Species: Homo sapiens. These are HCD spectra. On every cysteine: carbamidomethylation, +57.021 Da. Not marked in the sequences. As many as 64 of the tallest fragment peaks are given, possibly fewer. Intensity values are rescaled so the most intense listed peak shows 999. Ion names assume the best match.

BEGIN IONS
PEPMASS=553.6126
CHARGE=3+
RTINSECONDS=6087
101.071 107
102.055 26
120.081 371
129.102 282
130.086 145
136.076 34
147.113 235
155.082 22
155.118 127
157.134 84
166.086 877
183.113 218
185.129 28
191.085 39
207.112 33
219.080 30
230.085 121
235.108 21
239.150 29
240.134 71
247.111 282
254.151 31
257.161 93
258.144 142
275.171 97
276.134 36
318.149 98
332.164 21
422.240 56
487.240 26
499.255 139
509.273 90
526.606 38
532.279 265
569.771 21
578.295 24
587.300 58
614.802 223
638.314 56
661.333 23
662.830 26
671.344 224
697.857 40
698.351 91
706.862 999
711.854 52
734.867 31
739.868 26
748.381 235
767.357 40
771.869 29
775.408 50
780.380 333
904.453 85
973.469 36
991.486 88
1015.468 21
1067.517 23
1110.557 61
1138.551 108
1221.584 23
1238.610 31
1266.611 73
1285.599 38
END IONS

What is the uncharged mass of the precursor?
1657.816 Da, found by subtracting 1.00728 from the m/z and multiplying the difference by 3.

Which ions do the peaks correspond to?
101.071 = imm(Q) | 102.055 = imm(E) | 120.081 = imm(F) | 129.102 = y1-H2O | 130.086 = y1-NH3 | 147.113 = y1 | 157.134 = AI-CO internal | 183.113 = b2-CH4SO | 185.129 = AI internal | 191.085 = M(ox)A-CO internal | 207.112 = SF-CO internal | 219.080 = M(ox)A internal | 235.108 = SF internal | 247.111 = b2 | 254.151 = b3-CH4SO | 257.161 = y2-H2O | 258.144 = y2-NH3 | 275.171 = y2 | 276.134 = FQ internal | 318.149 = b3 | 332.164 = M(ox)AI internal | 422.240 = y3 | 509.273 = y4 | 532.279 = precursor-CH4SO^3 | 614.802 = y10^2 | 638.314 = y5 | 662.830 = y11-NH3^2 | 671.344 = y11^2 | 697.857 = y12-H2O^2 | 698.351 = y12-NH3^2 | 706.862 = y12^2 | 748.381 = y13-CH4SO^2 | 767.357 = y6 | 771.869 = y13-NH3^2 | 780.380 = y13^2 | 1015.468 = y8

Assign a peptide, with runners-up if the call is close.
VM(ox)AIGRTFEESFQK (0.99)

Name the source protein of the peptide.
Carbamoyl-phosphate synthase [ammonia], mitochondrial (CPS1, P31327), residues 798 to 811.

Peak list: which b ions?
b2 and b3.

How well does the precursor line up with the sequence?
Taking 553.6117 as the calculated m/z, the error equals +1.6 ppm.

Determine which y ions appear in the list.
y1, y2, y3, y4, y5, y6, y8, y10, y11, y12 and y13.